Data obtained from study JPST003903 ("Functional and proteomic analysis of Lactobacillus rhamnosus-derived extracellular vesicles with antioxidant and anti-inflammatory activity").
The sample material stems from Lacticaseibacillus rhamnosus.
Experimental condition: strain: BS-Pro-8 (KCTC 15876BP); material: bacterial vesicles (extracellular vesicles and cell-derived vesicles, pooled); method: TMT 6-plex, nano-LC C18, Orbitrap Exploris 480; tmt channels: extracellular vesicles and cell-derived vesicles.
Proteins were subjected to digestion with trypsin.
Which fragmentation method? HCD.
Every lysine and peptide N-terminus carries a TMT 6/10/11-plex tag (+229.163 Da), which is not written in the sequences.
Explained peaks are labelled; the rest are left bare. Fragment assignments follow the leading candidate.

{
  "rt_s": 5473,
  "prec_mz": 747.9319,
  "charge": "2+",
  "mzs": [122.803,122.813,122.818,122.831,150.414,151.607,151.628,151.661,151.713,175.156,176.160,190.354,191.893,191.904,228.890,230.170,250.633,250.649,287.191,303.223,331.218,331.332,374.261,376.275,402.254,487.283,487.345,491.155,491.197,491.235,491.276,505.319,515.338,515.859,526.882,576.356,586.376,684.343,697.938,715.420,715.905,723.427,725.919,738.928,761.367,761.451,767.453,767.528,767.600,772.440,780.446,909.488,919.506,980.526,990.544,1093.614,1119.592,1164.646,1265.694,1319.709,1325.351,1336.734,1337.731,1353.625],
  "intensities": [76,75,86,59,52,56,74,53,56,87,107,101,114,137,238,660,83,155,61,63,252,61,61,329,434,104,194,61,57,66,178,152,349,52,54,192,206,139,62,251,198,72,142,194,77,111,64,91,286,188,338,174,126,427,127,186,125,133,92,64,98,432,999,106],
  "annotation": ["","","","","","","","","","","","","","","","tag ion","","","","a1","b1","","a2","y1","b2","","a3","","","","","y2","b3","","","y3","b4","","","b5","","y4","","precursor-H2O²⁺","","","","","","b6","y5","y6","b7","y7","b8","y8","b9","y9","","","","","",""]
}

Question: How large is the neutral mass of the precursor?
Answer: Taking the proton mass 1.00728 off the m/z and then multiplying by 2 gives 1493.849 Da.

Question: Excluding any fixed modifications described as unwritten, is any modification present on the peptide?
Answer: Nope.

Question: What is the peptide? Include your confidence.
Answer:
- TAIAEGFAEK (firm, 99%)